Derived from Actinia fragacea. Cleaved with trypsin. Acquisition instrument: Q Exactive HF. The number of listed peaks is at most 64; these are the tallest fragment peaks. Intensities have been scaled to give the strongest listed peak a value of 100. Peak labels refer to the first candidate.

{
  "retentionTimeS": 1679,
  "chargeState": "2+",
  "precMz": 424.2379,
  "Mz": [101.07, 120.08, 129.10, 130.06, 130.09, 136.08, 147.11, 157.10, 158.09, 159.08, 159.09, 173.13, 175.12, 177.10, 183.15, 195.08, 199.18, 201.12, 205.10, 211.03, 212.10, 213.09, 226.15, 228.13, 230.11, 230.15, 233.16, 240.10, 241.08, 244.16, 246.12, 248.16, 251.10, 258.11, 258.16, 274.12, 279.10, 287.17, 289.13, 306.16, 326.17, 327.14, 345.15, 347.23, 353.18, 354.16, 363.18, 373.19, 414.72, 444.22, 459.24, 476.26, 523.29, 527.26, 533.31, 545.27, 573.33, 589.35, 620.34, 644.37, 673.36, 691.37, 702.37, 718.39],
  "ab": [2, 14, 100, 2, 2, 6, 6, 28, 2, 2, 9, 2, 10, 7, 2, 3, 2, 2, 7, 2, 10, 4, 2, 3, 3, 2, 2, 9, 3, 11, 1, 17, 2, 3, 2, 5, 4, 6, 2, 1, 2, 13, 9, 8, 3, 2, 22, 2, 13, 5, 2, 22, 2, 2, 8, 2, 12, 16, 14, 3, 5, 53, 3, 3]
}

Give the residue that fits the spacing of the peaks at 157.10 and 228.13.
gap=71.03; residue=alanine (A); residue mass=71.04

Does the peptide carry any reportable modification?
No, none to report.

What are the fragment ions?
147.11 y(1) +K, 248.16 y(2) +T, 347.23 y(3) +V, 533.31 y(4) +W, 620.34 y(5) +S, 691.37 y(6) +A, 157.10 b(2) +GV, 228.13 b(3) +A, 130.09 y(1)-17, 230.15 y(2)-18, 673.36 y(6)-18, 129.10 a(2), 159.08 internal AS, 173.13 internal VT-28, 201.12 internal VT, 246.12 internal SW-28, 274.12 internal SW, 327.14 internal ASW-18, 345.15 internal ASW, 373.19 internal SWV, 444.22 internal VASW, 159.09 imm W

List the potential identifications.
GVASWVTK - almost certain, 99%

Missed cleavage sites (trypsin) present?
None were missed.